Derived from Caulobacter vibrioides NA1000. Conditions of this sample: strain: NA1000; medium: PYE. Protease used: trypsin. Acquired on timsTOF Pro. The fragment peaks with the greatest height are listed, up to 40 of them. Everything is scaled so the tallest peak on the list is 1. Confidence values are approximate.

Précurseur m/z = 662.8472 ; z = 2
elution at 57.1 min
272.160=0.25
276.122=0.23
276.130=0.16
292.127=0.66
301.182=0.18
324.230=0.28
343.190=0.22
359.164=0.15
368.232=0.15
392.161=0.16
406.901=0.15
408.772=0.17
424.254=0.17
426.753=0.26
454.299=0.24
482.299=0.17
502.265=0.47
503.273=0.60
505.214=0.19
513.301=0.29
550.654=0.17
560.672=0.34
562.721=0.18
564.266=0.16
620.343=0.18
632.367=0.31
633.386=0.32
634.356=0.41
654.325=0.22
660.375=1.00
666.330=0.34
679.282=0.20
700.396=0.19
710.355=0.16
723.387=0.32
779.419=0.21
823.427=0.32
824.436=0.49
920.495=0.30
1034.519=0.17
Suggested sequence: AVLTGAFYPILC(+57.02)
Confidence: more likely than not
Measured neutral mass: 1323.680 Da
What each peak is: 292.127 = y2, 502.265 = y4, 513.301 = b6, 660.375 = b7, 823.427 = b8, 920.495 = b9, 424.254 = b5-H2O, 654.325 = precursor-NH3^2, 272.160 = internal-LTG